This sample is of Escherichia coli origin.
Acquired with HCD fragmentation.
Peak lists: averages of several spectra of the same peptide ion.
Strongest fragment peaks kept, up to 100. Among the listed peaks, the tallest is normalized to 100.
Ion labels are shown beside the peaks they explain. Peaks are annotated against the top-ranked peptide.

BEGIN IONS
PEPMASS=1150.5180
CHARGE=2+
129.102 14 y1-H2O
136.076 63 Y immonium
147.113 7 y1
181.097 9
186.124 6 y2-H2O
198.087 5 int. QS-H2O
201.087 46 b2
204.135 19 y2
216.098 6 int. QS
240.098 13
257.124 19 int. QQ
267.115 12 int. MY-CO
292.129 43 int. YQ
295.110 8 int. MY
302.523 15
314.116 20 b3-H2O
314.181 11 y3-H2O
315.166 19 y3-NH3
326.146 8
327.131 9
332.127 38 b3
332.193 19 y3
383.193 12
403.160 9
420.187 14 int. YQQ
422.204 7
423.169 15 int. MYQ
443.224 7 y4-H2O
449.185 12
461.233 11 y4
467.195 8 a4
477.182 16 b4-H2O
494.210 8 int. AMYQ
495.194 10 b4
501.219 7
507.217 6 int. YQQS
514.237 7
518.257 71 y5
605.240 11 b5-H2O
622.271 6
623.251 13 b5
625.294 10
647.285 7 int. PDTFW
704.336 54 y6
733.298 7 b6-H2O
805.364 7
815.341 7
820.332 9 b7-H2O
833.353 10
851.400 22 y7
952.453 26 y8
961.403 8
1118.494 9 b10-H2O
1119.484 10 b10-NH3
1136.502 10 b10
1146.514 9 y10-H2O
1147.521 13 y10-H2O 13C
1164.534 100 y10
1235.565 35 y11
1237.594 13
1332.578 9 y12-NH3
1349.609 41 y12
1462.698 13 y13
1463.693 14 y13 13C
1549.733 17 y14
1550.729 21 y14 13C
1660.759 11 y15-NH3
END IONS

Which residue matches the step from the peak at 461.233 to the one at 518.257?
Difference 57.024, in line with glycine (G) (residue mass 57.021).

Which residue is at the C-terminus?
K, lysine.

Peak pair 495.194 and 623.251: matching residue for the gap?
gap=128.057; residue=glutamine (Q); residue mass=128.059

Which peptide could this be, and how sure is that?
EAMYQQSINAPDTFWGEQGK
Confidence: 0.99
Competing matches: none

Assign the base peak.
m/z 1164.534 is due to y10, that is, the last 10 residues (PDTFWGEQGK), charge 1+.

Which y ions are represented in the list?
y1, y2, y3, y4, y5, y6, y7, y8, y10, y11, y12, y13 and y14.